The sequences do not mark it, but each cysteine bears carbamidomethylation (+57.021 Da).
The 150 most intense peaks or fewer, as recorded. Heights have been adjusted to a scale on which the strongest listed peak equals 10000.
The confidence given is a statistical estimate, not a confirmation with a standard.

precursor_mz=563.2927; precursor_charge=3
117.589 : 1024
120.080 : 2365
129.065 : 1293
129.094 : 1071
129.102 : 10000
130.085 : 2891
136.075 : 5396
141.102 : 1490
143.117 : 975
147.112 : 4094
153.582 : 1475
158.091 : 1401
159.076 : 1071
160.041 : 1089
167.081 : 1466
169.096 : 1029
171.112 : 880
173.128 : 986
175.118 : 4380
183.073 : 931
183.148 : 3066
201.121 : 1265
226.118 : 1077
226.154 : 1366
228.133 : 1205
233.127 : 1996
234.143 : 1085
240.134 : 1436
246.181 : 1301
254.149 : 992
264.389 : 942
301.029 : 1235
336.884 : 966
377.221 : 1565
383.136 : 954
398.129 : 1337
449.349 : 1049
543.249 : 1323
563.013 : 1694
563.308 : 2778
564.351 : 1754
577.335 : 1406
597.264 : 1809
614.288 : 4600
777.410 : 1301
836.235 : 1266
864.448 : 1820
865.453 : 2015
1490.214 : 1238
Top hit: KQDNGAPLSEATVMVK
Match confidence: 0.99
Modifications: none | Formula: C71H122N20O25S | Calculated mass: 1686.8611 Da | Mass error: -2.8 ppm | Explained intensity: 43% | From protein: Citramalate synthase (NITMOv2_4464, A0A0K2GIQ1) | Protein positions: 406-421 | Organism: Nitrospira moscoviensis
Explained peaks: 120.08 [b2-H2O++]; 129.10 [y1-H2O+]; 130.09 [y1-NH3+]; 147.11 [y1+]; 226.12 [GAP internal]; 240.13 [b2-NH3+]; 246.18 [y2+]; 377.22 [y3+]; 543.25 [b5+]; 577.34 [y5+]; 597.26 [b6-NH3+]; 614.29 [b6+]; 777.41 [y7+]; 864.45 [y8+]; 865.45 [y8+ iso1]

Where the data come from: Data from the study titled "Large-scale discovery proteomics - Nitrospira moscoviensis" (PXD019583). Derived from Nitrospira moscoviensis. Sample conditions: run type: fraction series; strain: M-1; genome: NZ_CP011801.1; material: cells; medium: NOB mineral salts medium with nitrite; setting: membrane bioreactor, steady state; extract: soluble protein fraction, high pH reversed-phase fractionated; fraction: high pH fraction 3. Digested with trypsin. Mass spectrometer: Q Exactive.